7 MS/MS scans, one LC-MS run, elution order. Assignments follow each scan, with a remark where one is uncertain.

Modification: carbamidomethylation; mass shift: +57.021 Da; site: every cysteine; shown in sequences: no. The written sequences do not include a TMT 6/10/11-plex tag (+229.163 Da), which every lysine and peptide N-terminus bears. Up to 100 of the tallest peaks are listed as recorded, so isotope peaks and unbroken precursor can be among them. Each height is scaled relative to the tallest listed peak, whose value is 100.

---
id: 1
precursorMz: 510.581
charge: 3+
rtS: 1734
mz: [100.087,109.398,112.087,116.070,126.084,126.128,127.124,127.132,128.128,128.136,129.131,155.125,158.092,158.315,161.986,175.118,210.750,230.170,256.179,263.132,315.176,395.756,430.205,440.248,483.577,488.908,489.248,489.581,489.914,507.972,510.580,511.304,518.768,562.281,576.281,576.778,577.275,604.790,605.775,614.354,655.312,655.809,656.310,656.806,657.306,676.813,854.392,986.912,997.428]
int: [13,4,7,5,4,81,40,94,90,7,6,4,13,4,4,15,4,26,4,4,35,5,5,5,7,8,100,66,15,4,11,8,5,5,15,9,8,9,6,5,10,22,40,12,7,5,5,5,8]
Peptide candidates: unassigned

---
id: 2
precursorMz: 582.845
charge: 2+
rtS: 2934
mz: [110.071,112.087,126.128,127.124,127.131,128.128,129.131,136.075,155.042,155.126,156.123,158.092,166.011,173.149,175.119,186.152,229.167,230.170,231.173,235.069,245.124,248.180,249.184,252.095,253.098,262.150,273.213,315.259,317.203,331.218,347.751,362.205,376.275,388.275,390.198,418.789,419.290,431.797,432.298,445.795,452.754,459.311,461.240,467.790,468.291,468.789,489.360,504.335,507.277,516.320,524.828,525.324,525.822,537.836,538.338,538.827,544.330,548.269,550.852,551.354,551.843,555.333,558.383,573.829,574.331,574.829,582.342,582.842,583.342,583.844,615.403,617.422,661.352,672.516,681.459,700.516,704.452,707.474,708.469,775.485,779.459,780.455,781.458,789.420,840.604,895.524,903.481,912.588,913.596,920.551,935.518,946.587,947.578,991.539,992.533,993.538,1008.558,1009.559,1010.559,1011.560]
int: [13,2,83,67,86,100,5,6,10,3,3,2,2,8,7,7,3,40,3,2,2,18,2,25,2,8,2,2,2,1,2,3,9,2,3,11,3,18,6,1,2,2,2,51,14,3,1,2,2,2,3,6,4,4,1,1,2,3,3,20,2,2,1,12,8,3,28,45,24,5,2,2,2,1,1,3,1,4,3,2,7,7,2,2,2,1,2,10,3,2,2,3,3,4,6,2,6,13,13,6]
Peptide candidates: not identified

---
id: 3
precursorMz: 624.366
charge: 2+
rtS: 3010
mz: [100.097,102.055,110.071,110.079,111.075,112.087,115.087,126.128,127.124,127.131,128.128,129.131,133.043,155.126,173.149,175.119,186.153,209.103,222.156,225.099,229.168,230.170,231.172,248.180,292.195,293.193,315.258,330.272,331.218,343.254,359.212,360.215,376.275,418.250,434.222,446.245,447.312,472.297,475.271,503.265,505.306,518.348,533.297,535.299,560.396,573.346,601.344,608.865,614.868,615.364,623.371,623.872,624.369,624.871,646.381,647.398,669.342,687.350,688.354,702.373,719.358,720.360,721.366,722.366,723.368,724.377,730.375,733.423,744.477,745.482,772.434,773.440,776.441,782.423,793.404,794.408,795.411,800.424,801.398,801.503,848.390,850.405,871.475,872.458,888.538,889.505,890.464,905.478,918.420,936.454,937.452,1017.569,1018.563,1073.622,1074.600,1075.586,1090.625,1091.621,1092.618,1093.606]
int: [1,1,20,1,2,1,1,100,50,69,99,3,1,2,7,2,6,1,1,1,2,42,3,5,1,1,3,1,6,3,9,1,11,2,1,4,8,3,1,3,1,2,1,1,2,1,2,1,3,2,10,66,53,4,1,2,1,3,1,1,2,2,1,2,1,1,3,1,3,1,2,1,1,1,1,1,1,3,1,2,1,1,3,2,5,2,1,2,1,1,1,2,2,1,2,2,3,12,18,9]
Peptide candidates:
* IEEEAAK, 0.75
Interpreted peaks: 102.055 is imm E, 126.128 is tag reporter, 127.124 is tag reporter, 127.131 is tag reporter, 128.128 is tag reporter, 129.131 is tag reporter, 230.170 is cleaved tag, 231.172 is cleaved tag isotope, 315.258 is a1, 343.254 is b1, 376.275 is y1, 447.312 is y2, 472.297 is b2, 518.348 is y3, 573.346 is a3, 601.344 is b3, 624.369 is p^2+, 624.871 is p^2+ isotope, 647.398 is y4, 730.375 is b4, 776.441 is y5, 872.458 is b6, 905.478 is y6

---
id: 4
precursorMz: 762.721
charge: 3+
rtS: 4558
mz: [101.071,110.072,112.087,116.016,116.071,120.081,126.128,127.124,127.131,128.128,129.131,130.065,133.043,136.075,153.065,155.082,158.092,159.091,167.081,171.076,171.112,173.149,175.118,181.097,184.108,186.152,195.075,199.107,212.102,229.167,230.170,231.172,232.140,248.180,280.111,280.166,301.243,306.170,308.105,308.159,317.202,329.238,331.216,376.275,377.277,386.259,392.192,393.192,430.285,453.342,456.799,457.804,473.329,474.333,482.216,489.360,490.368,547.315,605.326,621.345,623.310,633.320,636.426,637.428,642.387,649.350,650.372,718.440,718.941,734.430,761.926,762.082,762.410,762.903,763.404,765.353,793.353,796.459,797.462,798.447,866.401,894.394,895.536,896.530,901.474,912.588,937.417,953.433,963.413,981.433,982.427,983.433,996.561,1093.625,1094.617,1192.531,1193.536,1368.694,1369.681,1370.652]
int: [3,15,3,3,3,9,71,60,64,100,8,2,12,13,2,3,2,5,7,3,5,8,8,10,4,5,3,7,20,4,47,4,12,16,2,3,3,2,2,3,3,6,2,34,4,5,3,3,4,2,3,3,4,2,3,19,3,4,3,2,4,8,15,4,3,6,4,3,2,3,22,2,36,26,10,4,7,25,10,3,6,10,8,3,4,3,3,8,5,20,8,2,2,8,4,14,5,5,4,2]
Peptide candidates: unknown

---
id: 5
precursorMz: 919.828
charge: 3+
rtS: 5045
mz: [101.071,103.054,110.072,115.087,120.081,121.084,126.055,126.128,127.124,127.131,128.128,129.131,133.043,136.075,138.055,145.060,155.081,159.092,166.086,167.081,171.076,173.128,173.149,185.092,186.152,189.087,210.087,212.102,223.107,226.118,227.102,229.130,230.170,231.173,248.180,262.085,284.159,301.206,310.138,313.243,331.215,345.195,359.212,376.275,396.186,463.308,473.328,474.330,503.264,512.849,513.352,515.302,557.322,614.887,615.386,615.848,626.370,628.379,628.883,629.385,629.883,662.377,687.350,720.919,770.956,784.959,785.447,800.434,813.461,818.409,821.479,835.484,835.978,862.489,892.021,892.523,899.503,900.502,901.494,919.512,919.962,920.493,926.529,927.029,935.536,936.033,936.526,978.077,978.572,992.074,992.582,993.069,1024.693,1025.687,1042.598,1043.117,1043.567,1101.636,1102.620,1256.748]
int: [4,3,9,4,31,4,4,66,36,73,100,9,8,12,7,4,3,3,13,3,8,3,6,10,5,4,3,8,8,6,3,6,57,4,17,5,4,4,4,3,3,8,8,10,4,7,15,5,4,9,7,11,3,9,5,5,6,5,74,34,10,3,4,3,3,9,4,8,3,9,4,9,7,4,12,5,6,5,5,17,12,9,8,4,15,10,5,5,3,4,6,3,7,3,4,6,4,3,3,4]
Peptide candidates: no confident match

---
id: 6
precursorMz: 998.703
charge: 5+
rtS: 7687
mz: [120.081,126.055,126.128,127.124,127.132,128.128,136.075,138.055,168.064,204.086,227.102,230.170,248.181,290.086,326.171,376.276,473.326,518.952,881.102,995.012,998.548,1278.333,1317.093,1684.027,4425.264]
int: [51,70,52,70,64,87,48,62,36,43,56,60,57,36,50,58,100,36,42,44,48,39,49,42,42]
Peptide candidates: not identified

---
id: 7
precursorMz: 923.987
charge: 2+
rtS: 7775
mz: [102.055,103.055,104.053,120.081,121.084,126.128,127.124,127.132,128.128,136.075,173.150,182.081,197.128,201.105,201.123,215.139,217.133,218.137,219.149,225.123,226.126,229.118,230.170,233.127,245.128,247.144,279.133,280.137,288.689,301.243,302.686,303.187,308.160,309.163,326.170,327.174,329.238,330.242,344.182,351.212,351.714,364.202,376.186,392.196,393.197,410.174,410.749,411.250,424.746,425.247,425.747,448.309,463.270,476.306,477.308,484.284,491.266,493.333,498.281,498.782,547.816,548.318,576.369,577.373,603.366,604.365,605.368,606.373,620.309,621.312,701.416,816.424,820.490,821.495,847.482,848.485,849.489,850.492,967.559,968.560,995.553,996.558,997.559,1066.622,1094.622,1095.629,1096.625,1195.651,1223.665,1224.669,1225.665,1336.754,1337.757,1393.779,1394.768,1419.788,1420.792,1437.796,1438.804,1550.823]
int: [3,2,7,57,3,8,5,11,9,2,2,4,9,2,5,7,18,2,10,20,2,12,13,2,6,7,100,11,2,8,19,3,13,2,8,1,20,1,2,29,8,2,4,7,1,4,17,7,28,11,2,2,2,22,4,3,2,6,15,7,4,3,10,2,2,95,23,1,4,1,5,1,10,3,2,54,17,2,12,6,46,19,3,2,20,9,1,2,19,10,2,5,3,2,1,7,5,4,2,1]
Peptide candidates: unassigned

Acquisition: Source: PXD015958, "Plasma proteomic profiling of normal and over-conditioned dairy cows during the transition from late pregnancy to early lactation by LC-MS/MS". The sample analysed here came from Bos taurus. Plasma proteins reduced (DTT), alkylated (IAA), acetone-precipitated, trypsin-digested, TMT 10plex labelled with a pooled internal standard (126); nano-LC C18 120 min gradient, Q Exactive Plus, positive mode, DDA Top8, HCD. Sample conditions: strain: Holstein; material: blood plasma. Protease for the digest: trypsin. Which instrument? Q Exactive Plus.